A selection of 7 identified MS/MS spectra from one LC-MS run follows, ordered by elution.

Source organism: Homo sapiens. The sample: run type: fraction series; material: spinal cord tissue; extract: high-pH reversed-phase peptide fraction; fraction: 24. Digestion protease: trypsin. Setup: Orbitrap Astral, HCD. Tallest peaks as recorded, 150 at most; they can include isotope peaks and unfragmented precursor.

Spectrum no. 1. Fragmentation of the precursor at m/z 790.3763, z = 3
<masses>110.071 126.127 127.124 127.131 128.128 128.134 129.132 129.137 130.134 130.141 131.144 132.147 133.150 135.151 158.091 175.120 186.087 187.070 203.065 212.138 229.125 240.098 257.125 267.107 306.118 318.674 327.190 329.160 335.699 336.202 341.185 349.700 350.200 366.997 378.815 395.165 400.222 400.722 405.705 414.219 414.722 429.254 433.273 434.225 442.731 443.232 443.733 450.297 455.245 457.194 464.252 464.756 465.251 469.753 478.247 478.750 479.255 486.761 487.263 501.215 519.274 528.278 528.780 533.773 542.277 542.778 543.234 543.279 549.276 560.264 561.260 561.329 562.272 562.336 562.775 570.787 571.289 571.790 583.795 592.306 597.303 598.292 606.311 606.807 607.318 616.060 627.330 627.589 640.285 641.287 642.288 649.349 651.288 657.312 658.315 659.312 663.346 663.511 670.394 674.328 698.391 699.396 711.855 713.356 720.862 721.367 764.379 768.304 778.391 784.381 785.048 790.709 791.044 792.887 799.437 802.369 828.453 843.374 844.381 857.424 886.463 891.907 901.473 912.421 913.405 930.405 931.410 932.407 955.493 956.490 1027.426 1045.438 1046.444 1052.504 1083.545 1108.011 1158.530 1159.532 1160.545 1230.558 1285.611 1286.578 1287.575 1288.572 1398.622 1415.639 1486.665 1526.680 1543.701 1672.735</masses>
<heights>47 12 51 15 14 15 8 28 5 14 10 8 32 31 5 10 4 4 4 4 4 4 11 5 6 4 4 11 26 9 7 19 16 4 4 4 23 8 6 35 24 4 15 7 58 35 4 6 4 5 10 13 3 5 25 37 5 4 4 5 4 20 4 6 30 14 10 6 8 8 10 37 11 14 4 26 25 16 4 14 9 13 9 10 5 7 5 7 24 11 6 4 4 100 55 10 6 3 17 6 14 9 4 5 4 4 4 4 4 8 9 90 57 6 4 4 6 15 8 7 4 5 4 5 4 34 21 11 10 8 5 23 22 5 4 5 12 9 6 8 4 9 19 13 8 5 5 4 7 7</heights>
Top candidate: (tmtpro)-QQHEGAQGALDSGEPPQC(cam)R - 99%
Theoretical neutral mass: 2368.1151 Da; Bond coverage: 15 of 18
Ions assigned: 110.071 [imm(H)] | 126.127 [reporter] | 127.124 [reporter] | 127.131 [reporter] | 128.128 [reporter] | 128.134 [reporter] | 129.132 [reporter] | 129.137 [reporter] | 130.134 [reporter] | 130.141 [reporter] | 131.144 [reporter] | 132.147 [reporter] | 133.150 [reporter] | 135.151 [reporter] | 158.091 [y1-NH3] | 175.120 [y1] | 186.087 [internal QG] | 187.070 [internal EG] | 203.065 [internal DS] | 257.125 [internal GAQ] | 267.107 [internal HE] | 329.160 [y5²⁺] | 341.185 [b3-NH3²⁺] | 349.700 [b3²⁺] | 350.200 [b3²⁺ 13C] | 395.165 [internal QHE] | 405.705 [b4-NH3²⁺] | 414.219 [b4²⁺] | 414.722 [b4²⁺ 13C] | 433.273 [b1] | 434.225 [b5-NH3²⁺] | 442.731 [b5²⁺] | 443.232 [b5²⁺ 13C] | 443.733 [b5²⁺ 13C2] | 457.194 [y8-NH3²⁺] | 478.247 [b6²⁺] | 533.773 [b7-NH3²⁺] | 542.277 [b7²⁺] | 542.778 [b7²⁺ 13C] | 543.234 [y4-NH3] | 543.279 [b7²⁺ 13C2] | 560.264 [y4] | 561.329 [b2] | 562.272 [b8-NH3²⁺] | 562.336 [b2 13C] | 562.775 [b8-NH3²⁺ 13C] | 570.787 [b8²⁺] | 571.289 [b8²⁺ 13C] | 571.790 [b8²⁺ 13C2] | 597.303 [b9-H2O²⁺] | 606.311 [b9²⁺] | 606.807 [b9²⁺ 13C] | 640.285 [y5-NH3] | 641.287 [y5-NH3 13C] | 642.288 [y5-NH3 13C2] | 657.312 [y5] | 658.315 [y5 13C] | 670.394 [a3] | 698.391 [b3] | 699.396 [b3 13C] | 711.855 [b11-NH3²⁺] | 784.381 [precursor-H2O³⁺] | 843.374 [y7] | 844.381 [y7 13C] | 930.405 [y8] | 931.410 [y8 13C] | 932.407 [y8 13C2] | 955.493 [b6] | 956.490 [b6 13C] | 1027.426 [y9-H2O] | 1045.438 [y9] | 1046.444 [y9 13C] | 1083.545 [b7] | 1158.530 [y10] | 1159.532 [y10 13C] | 1160.545 [y10 13C2] | 1286.578 [y12]

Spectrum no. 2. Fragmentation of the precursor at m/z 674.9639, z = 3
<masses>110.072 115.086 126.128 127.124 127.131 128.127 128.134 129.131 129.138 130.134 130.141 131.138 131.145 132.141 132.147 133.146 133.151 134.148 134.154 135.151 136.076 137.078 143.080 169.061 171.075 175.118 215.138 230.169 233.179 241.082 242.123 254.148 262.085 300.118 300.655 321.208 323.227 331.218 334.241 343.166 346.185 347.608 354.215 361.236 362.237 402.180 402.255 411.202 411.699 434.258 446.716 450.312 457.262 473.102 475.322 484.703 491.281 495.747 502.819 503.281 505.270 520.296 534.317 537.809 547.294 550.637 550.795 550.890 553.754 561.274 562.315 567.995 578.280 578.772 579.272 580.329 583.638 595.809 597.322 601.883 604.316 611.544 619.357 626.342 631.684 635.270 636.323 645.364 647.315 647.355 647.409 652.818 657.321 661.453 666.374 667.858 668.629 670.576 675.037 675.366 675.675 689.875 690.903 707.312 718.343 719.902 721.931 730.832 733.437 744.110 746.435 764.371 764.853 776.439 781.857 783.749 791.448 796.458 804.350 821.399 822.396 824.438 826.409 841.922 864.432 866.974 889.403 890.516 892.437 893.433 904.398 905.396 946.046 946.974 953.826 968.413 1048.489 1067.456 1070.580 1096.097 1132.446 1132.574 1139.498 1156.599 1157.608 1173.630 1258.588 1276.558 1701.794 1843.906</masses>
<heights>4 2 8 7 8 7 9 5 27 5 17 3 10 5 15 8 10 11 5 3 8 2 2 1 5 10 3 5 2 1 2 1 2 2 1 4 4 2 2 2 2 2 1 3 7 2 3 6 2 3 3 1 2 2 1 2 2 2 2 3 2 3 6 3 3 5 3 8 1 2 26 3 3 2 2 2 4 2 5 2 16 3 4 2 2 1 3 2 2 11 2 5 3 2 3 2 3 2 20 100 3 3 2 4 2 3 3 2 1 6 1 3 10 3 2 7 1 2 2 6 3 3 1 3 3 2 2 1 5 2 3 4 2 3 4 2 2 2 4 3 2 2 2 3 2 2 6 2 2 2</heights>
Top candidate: (tmtpro)-ESDQGAYTC(cam)EAM(ox)NAR - 90%
Theoretical neutral mass: 2021.8743 Da; Bond coverage: 9 of 14
Ions assigned: 126.128 [reporter] | 127.124 [reporter] | 127.131 [reporter] | 128.127 [reporter] | 128.134 [reporter] | 129.131 [reporter] | 129.138 [reporter] | 130.134 [reporter] | 130.141 [reporter] | 131.138 [reporter] | 131.145 [reporter] | 132.141 [reporter] | 132.147 [reporter] | 133.146 [reporter] | 133.151 [reporter] | 134.148 [reporter] | 134.154 [reporter] | 135.151 [reporter] | 136.076 [imm(Y)] | 137.078 [imm(Y) 13C] | 175.118 [y1] | 343.166 [y3-NH3] | 434.258 [b1] | 484.703 [y8²⁺] | 503.281 [b2-H2O] | 578.280 [y5] | 636.323 [b3] | 707.312 [y6] | 764.371 [b4] | 821.399 [b5] | 822.396 [b5 13C] | 892.437 [b6] | 893.433 [b6 13C] | 904.398 [y8-CH4SO] | 968.413 [y8] | 1067.456 [y9-CH4SO]

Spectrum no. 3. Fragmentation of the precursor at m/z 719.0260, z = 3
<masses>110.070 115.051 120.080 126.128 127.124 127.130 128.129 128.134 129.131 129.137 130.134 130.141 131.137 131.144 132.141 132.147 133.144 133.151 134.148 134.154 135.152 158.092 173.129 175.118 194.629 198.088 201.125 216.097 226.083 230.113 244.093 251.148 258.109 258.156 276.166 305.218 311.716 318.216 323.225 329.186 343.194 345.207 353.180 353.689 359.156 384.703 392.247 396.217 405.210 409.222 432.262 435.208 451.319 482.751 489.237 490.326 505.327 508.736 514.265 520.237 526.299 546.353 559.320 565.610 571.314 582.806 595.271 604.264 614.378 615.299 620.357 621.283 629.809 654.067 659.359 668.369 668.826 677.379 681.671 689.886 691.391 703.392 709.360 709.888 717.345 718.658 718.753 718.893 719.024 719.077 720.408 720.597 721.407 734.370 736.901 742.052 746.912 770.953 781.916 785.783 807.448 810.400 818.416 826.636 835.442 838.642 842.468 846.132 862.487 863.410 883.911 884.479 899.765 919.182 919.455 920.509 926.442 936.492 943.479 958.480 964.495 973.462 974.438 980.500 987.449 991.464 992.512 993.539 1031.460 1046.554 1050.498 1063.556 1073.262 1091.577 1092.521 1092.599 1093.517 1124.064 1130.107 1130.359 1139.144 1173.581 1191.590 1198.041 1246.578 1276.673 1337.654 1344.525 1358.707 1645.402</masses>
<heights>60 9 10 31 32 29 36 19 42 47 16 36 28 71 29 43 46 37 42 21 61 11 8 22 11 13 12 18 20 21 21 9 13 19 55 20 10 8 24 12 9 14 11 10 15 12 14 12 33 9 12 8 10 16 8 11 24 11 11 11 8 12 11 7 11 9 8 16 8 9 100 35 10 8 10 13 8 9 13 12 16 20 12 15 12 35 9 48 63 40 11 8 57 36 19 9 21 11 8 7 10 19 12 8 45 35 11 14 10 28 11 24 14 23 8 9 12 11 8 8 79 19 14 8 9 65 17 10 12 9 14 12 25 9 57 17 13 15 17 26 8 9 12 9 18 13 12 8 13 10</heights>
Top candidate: (tmtpro)-SLDTNEVTQEITDETR - 99%
Theoretical neutral mass: 2154.0613 Da; Bond coverage: 15 of 15
Ions assigned: 126.128 [reporter] | 127.124 [reporter] | 127.130 [reporter] | 128.129 [reporter] | 128.134 [reporter] | 129.131 [reporter] | 129.137 [reporter] | 130.134 [reporter] | 130.141 [reporter] | 131.137 [reporter] | 131.144 [reporter] | 132.141 [reporter] | 132.147 [reporter] | 133.144 [reporter] | 133.151 [reporter] | 134.148 [reporter] | 134.154 [reporter] | 135.152 [reporter] | 158.092 [y1-NH3] | 173.129 [internal VT-CO] | 175.118 [y1] | 198.088 [internal TN-H2O] | 201.125 [internal VT] | 216.097 [internal TN] | 226.083 [internal NE-H2O] | 230.113 [internal TQ] | 244.093 [internal NE] | 258.109 [internal QE] | 258.156 [y2-H2O] | 276.166 [y2] | 359.156 [internal TQE] | 392.247 [b1] | 405.210 [y3] | 505.327 [b2] | 520.237 [y4] | 604.264 [y5-NH3] | 620.357 [b3] | 621.283 [y5] | 703.392 [b4-H2O] | 717.345 [y6-NH3] | 719.024 [precursor³⁺] | 721.407 [b4] | 734.370 [y6] | 807.448 [a5] | 818.416 [b5-NH3] | 835.442 [b5] | 863.410 [y7] | 936.492 [a6] | 964.495 [b6] | 973.462 [y8-H2O] | 974.438 [y8-NH3] | 991.464 [y8] | 1063.556 [b7] | 1092.521 [y9] | 1093.517 [y9 13C] | 1173.581 [y10-H2O] | 1191.590 [y10]

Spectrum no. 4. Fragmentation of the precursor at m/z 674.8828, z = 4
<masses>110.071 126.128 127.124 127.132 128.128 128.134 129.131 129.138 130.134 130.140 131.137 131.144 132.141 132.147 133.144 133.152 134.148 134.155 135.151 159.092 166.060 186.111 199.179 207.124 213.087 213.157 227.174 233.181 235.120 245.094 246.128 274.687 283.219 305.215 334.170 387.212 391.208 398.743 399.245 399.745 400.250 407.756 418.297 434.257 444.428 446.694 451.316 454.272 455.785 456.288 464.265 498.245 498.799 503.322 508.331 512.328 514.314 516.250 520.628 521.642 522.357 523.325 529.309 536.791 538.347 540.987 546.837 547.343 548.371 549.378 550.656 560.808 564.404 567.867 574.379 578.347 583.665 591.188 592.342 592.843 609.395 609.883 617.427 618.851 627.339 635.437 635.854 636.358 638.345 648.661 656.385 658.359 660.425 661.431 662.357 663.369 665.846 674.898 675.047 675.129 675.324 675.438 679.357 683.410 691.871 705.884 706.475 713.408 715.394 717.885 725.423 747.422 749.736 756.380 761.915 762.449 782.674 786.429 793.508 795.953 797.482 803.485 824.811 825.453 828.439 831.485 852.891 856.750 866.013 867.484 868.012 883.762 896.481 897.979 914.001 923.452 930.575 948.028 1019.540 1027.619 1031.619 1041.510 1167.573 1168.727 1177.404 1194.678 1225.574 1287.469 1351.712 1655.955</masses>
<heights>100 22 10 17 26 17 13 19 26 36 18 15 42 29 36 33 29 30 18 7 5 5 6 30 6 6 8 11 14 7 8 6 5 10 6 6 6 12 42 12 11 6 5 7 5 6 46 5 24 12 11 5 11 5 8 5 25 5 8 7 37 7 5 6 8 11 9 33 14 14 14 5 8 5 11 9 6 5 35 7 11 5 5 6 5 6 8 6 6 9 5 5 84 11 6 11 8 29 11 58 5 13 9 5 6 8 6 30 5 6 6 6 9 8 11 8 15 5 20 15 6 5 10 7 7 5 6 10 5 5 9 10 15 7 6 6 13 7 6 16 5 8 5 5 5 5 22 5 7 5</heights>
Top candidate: (tmtpro)-EIIHLLC(cam)IEPM(ox)PHSAIAK(tmtpro) - 99%
Theoretical neutral mass: 2695.5050 Da; Bond coverage: 15 of 17
Ions assigned: 110.071 [imm(H)] | 126.128 [reporter] | 127.124 [reporter] | 127.132 [reporter] | 128.128 [reporter] | 128.134 [reporter] | 129.131 [reporter] | 129.138 [reporter] | 130.134 [reporter] | 130.140 [reporter] | 131.137 [reporter] | 131.144 [reporter] | 132.141 [reporter] | 132.147 [reporter] | 133.144 [reporter] | 133.152 [reporter] | 134.148 [reporter] | 134.155 [reporter] | 135.151 [reporter] | 199.179 [internal II-CO] | 207.124 [internal PH-CO] | 227.174 [internal II] | 235.120 [internal PH] | 245.094 [internal PM(ox)] | 305.215 [whole tag] | 399.245 [b4²⁺] | 399.745 [b4²⁺ 13C] | 400.250 [b4²⁺ 13C2] | 434.257 [b1] | 451.316 [y1] | 455.785 [b5²⁺] | 456.288 [b5²⁺ 13C] | 503.322 [b6-H2O²⁺] | 512.328 [b6²⁺] | 514.314 [y7²⁺] | 516.250 [internal LC(cam)IE] | 522.357 [y2] | 547.343 [b2] | 592.342 [b7²⁺] | 592.843 [b7²⁺ 13C] | 617.427 [y3-H2O] | 635.437 [y3] | 660.425 [b3] | 661.431 [b3 13C] | 691.871 [y10-H2O²⁺] | 706.475 [y4] | 713.408 [b9²⁺] | 793.508 [y5] | 797.482 [b4] | 828.439 [y12-H2O²⁺] | 930.575 [y6] | 1027.619 [y7]

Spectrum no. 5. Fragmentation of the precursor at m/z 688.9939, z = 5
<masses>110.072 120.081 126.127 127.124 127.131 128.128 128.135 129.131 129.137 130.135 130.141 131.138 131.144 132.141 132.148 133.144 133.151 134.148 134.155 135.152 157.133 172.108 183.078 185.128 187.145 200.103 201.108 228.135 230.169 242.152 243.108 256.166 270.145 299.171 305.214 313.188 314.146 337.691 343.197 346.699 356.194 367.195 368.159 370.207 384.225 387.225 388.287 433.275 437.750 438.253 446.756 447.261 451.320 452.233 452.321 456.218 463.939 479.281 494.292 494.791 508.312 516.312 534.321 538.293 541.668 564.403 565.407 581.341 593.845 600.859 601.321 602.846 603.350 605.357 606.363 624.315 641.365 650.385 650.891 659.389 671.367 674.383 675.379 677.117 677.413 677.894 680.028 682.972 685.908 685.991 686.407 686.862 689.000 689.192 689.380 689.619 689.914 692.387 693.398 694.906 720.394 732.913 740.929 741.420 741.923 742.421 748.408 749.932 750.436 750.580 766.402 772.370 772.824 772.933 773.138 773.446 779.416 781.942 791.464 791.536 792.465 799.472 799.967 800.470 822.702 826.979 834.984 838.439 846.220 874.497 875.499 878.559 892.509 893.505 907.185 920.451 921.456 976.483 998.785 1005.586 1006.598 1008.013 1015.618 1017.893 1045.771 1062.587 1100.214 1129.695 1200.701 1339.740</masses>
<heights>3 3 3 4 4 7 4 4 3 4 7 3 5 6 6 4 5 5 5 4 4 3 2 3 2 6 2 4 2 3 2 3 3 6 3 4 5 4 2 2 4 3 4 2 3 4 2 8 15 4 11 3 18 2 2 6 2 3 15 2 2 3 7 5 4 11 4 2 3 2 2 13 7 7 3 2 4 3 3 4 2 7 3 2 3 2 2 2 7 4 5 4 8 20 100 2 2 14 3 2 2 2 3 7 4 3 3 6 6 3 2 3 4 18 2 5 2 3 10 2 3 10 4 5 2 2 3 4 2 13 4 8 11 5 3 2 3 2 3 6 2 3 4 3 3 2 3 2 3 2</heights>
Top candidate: (tmtpro)-QTASVTLQAIAAQNAAVQAVNAHSNILK(tmtpro) - 99%
Theoretical neutral mass: 3439.9396 Da; Bond coverage: 19 of 27
Ions assigned: 110.072 [imm(H)] | 126.127 [reporter] | 127.124 [reporter] | 127.131 [reporter] | 128.128 [reporter] | 128.135 [reporter] | 129.131 [reporter] | 129.137 [reporter] | 130.135 [reporter] | 130.141 [reporter] | 131.138 [reporter] | 131.144 [reporter] | 132.141 [reporter] | 132.148 [reporter] | 133.144 [reporter] | 133.151 [reporter] | 134.148 [reporter] | 134.155 [reporter] | 135.152 [reporter] | 242.152 [internal AAV] | 256.166 [internal AIA] | 299.171 [internal AVQ] | 305.214 [whole tag] | 313.188 [internal LQA] | 314.146 [internal AQN] | 343.197 [internal TLQ] | 356.194 [internal NAAV] | 370.207 [internal AAVQ] | 384.225 [internal QAIA] | 433.275 [b1] | 451.320 [y1] | 452.321 [y1 13C] | 508.312 [y6²⁺] | 516.312 [b2-H2O] | 534.321 [b2] | 564.403 [y2] | 565.407 [y2 13C] | 600.859 [y8²⁺] | 605.357 [b3] | 606.363 [b3 13C] | 650.385 [y9²⁺] | 650.891 [y9²⁺ 13C] | 674.383 [b4-H2O] | 685.908 [y10²⁺] | 686.407 [y10²⁺ 13C] | 692.387 [b4] | 740.929 [y11-H2O²⁺] | 741.420 [y11-NH3²⁺] | 741.923 [y11-NH3²⁺ 13C] | 742.421 [y11-NH3²⁺ 13C2] | 749.932 [y11²⁺] | 750.436 [y11²⁺ 13C] | 773.446 [b5-H2O] | 791.464 [b5] | 791.536 [y4] | 792.465 [b5 13C] | 799.472 [y12²⁺] | 799.967 [y12²⁺ 13C] | 800.470 [y12²⁺ 13C2] | 834.984 [y13²⁺] | 874.497 [b6-H2O] | 875.499 [b6-H2O 13C] | 878.559 [y5] | 892.509 [b6] | 893.505 [b6 13C] | 1005.586 [b7] | 1006.598 [b7 13C] | 1015.618 [y6] | 1062.587 [y18²⁺] | 1200.701 [y8]

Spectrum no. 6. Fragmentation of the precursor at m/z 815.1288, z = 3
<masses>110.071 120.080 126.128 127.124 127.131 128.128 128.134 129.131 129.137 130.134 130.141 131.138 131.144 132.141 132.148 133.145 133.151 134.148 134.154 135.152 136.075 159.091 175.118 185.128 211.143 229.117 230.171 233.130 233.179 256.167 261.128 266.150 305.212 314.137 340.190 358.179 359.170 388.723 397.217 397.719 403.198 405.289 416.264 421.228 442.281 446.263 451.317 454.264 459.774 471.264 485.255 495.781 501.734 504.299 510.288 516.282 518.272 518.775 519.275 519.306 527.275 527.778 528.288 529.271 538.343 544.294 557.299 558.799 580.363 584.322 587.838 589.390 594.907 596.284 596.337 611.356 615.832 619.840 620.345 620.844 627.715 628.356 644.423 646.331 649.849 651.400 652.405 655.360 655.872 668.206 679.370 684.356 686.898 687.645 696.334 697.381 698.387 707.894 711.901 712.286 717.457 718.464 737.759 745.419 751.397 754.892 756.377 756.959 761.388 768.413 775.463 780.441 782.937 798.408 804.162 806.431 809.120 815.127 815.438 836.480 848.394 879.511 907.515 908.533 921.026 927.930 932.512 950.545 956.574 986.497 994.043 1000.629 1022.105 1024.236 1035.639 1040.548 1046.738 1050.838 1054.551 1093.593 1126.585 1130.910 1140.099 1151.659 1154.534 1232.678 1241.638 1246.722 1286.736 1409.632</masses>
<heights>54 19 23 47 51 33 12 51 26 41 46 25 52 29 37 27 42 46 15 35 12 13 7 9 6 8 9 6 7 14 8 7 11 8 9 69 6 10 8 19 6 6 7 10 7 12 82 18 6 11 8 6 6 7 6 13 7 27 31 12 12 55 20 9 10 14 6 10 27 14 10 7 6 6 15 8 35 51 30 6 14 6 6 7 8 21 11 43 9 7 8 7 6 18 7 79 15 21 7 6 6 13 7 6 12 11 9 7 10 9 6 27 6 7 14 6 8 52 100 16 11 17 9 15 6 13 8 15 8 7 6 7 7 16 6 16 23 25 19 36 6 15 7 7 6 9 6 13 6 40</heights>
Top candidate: (tmtpro)-AGYTPIM(ox)LAALAAVEAEK(tmtpro) - 99%
Theoretical neutral mass: 2442.3689 Da; Bond coverage: 10 of 17
Ions assigned: 126.128 [reporter] | 127.124 [reporter] | 127.131 [reporter] | 128.128 [reporter] | 128.134 [reporter] | 129.131 [reporter] | 129.137 [reporter] | 130.134 [reporter] | 130.141 [reporter] | 131.138 [reporter] | 131.144 [reporter] | 132.141 [reporter] | 132.148 [reporter] | 133.145 [reporter] | 133.151 [reporter] | 134.148 [reporter] | 134.154 [reporter] | 135.152 [reporter] | 136.075 [imm(Y)] | 256.167 [internal LAA] | 305.212 [whole tag] | 358.179 [internal PIM(ox)] | 403.198 [internal M(ox)LAA] | 451.317 [y1] | 471.264 [internal PIM(ox)L] | 580.363 [y2] | 596.337 [b3] | 651.400 [y3] | 652.405 [y3 13C] | 679.370 [b4-H2O] | 686.898 [y11-NH3²⁺] | 697.381 [b4] | 698.387 [b4 13C] | 780.441 [y4] | 809.120 [precursor-H2O³⁺] | 815.127 [precursor³⁺] | 879.511 [y5] | 907.515 [b6] | 950.545 [y6] | 1054.551 [b7]

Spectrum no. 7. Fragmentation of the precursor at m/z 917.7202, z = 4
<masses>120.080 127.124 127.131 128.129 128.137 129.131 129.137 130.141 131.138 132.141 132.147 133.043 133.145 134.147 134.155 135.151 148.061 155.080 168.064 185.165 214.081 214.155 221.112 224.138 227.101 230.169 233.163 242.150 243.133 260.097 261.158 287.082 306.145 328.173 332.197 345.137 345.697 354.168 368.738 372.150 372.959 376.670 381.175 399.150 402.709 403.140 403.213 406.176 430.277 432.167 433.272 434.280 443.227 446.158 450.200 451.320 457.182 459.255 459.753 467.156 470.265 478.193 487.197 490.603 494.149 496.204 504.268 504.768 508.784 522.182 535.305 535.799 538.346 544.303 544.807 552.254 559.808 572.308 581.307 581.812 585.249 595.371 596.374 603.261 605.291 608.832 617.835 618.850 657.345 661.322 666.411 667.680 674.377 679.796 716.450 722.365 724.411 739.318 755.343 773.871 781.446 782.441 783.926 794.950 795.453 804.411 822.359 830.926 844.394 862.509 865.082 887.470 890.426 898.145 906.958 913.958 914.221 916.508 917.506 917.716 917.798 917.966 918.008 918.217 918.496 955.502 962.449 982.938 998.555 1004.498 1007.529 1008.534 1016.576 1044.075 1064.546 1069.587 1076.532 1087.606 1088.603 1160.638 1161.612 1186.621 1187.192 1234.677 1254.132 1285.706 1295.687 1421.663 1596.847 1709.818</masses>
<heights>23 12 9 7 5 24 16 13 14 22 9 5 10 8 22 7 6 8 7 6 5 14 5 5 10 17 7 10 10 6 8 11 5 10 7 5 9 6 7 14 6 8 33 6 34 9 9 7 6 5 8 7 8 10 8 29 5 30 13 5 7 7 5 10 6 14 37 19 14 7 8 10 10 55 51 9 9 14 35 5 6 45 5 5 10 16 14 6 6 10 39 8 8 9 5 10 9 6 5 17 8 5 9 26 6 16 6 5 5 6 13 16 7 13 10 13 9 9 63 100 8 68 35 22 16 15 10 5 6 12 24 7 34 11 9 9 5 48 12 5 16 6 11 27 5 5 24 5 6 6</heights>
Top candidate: (tmtpro)-QQQDLVAFLQLVGC(cam)SLQGGC(cam)PGPEDAGSK(tmtpro) - 99%
Theoretical neutral mass: 3666.8631 Da; Bond coverage: 15 of 28
Ions assigned: 120.080 [imm(F)] | 127.124 [reporter] | 127.131 [reporter] | 128.129 [reporter] | 128.137 [reporter] | 129.131 [reporter] | 129.137 [reporter] | 130.141 [reporter] | 131.138 [reporter] | 132.141 [reporter] | 132.147 [reporter] | 133.043 [imm(C(cam))] | 133.145 [reporter] | 134.147 [reporter] | 134.155 [reporter] | 135.151 [reporter] | 332.197 [internal AFL] | 372.150 [internal QQD] | 381.175 [internal PGPE] | 399.150 [internal GPED] | 403.140 [internal QGGC(cam)] | 433.272 [b1] | 451.320 [y1] | 496.204 [internal PGPED] | 504.268 [y7²⁺] | 504.768 [y7²⁺ 13C] | 538.346 [y2] | 544.303 [b2-NH3] | 572.308 [y9-H2O²⁺] | 581.307 [y9²⁺] | 581.812 [y9²⁺ 13C] | 595.371 [y3] | 596.374 [y3 13C] | 661.322 [y10²⁺] | 666.411 [y4] | 773.871 [y13-NH3²⁺] | 781.446 [y5] | 804.411 [b4] | 962.449 [y16²⁺] | 998.555 [b6-H2O] | 1007.529 [y7] | 1008.534 [y7 13C] | 1016.576 [b6] | 1064.546 [y8] | 1069.587 [b7-H2O] | 1087.606 [b7] | 1088.603 [b7 13C] | 1161.612 [y9] | 1234.677 [b8]